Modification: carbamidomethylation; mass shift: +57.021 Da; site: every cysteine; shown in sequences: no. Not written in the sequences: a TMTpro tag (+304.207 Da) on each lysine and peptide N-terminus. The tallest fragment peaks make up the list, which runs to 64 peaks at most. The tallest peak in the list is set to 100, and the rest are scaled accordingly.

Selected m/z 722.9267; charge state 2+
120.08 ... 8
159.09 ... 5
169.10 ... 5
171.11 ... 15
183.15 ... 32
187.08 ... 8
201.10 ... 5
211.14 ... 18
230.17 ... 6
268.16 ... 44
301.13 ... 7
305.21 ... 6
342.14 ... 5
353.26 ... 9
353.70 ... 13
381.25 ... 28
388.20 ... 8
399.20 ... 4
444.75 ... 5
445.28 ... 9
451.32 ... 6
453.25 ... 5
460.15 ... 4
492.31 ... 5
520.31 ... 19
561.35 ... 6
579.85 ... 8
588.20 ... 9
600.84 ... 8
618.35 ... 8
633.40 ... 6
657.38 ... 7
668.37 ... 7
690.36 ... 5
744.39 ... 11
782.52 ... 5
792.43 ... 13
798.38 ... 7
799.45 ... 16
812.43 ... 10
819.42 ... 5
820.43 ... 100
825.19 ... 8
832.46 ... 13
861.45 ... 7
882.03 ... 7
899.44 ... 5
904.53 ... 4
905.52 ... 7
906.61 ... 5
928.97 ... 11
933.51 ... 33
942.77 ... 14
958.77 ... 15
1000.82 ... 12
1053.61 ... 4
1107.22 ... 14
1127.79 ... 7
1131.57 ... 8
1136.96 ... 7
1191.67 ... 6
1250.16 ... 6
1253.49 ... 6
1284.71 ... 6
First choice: SAGWNIPIGLL (65%)
Marked peaks: 1053.61 y10+, 520.31 b3+, 820.43 b5+, 933.51 b6+, 445.28 b2-H2O+, 492.31 a3+, 792.43 a5+, 905.52 a6+, 268.16 int. PIG, 381.25 int. IPIG, 159.09 imm(W)

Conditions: The sample was taken from Homo sapiens. Proteolysis: trypsin. Fragment spectra were generated by HCD and measured on Orbitrap Astral.